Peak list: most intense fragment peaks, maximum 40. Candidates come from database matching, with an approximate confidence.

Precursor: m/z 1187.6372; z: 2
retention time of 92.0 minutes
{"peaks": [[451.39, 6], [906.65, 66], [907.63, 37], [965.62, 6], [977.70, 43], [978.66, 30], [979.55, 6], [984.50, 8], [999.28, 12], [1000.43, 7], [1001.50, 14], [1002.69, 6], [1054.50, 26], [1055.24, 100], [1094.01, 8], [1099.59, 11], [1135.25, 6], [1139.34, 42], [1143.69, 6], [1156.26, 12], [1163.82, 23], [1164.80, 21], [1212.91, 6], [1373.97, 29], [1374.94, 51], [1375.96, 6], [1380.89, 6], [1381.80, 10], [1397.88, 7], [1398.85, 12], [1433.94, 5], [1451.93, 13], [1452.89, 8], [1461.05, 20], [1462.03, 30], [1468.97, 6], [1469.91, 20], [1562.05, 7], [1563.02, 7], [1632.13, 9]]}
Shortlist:
1. TTVVNDNGLSPIWAPTQEK[TMTpro] (highly likely)
Modified residues: a TMTpro tag on K19
Elemental formula: C99[13C]7H169N25[15N]2O34
Theoretical neutral mass: 2373.2501 Da
Precursor error: +4.1 ppm
Matched intensity: 46%
Cleavages seen: 6 of 18
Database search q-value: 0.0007
Protein: 1-phosphatidylinositol 4,5-bisphosphate phosphodiesterase gamma-2 (PLCG2, P16885)
Species: Homo sapiens
Ions assigned:
mz,ion
906.65,y5
977.70,y6
907.63,y5 M+1
978.66,y6 M+1
1373.97,y9
1163.82,y7
1164.80,y7 M+1
1461.05,y10
1001.50,b10
1451.93,b14-NH3
984.50,b10-NH3
1452.89,b14-NH3 M+1
1397.88,b13
1380.89,b13-NH3
1002.69,b10 M+1
1468.97,b14
451.39,y1

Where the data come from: Sample source (organism): Homo sapiens. The sample: strain: Ramos; material: cells. Digestion of the proteins employed trypsin. The fragments were produced by CID. Fragment masses are of low resolution, good to about 0.5 m/z.